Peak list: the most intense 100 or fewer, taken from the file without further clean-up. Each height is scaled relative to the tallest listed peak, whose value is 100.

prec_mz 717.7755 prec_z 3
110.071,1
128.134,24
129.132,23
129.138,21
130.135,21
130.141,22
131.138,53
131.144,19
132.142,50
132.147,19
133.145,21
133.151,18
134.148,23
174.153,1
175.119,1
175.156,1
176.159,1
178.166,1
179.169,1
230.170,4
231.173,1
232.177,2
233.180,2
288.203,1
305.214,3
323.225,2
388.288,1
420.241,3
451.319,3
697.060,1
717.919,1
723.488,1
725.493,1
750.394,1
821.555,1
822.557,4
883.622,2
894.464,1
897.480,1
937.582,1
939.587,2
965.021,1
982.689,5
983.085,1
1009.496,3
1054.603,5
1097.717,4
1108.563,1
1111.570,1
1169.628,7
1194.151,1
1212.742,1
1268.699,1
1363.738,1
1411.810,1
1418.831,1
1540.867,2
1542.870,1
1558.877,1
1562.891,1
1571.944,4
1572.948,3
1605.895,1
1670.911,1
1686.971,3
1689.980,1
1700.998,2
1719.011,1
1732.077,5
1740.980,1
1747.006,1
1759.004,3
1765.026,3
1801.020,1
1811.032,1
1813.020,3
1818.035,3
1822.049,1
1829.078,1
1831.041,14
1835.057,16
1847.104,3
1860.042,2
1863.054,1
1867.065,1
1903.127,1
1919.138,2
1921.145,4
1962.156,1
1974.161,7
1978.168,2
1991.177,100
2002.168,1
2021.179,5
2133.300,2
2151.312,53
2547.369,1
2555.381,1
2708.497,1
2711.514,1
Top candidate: (+304.21)-DSK(+304.21)DDVK(+304.21)K(+304.21)
Confidence in the match: probable, 90%
Modifications: a TMTpro tag on the N-terminus, a TMTpro tag on K3, a TMTpro tag on K7 and a TMTpro tag on K8 | Chemical formula: C70[13C]28H167N15[15N]8O28 | Theoretical neutral mass: 2150.3053 Da | Precursor error: -0.3 ppm | Explained intensity: 64%
Marked peaks: 128.134 tag reporter, 129.132 tag reporter, 129.138 tag reporter, 130.135 tag reporter, 130.141 tag reporter, 131.138 tag reporter, 131.144 tag reporter, 132.142 tag reporter, 132.147 tag reporter, 133.145 tag reporter, 133.151 tag reporter, 134.148 tag reporter, 305.214 intact tag, 420.241 b1, 451.319 y1, 883.622 y2, 982.689 y3, 1054.603 b4, 1097.717 y4, 1169.628 b5, 1212.742 y5, 1268.699 b6, 1700.998 b7, 1732.077 y7, 2151.312 prec

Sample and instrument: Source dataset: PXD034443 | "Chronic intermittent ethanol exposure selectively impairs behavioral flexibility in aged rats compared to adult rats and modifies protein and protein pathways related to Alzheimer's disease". The biological material was derived from Rattus norvegicus. Experimental condition: material: hippocampus; time: aged (70 weeks old at start); tmt mix: ethanol gavage and water gavage rats; fraction: 17. The peptides result from digestion with trypsin. MS instrument: Q Exactive HF.